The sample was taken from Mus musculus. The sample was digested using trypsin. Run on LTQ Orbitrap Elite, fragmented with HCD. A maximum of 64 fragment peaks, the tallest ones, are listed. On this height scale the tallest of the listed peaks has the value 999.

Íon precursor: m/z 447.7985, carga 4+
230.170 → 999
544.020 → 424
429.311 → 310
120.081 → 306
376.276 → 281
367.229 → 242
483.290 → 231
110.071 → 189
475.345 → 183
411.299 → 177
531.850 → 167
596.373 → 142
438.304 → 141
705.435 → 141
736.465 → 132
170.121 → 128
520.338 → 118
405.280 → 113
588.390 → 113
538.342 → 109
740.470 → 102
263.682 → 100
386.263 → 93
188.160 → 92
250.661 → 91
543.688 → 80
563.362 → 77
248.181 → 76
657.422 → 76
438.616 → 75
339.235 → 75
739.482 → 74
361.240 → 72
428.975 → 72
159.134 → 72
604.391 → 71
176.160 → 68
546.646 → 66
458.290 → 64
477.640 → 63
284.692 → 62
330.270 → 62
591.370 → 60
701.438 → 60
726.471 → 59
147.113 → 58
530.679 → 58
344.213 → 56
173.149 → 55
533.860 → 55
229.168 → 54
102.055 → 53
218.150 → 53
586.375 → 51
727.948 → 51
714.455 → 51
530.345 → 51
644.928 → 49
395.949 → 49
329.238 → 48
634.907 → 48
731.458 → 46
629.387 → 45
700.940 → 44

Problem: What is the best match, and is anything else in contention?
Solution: (tmt)-NRIIK(tmt)TEVK(tmt)
P(correct): 0.99

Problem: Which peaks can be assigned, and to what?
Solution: 230.17 intact tag, 376.28 y1, 483.29 b2-NH3, 475.35 y2, 531.85 y5++, 596.37 b3-NH3, 705.44 y4, 588.39 y6++, 250.66 b2++, 657.42 b7++, 438.62 b7+++, 604.39 y3, 701.44 int IK(tmt)TE, 344.21 b1, 533.86 b5-NH3++, 102.06 E immonium, 586.38 y3-H2O, 644.93 y7++

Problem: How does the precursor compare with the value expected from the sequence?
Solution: +2.7 ppm, based on a calculated m/z of 447.7973.

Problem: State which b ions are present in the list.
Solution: b1, b2 and b7.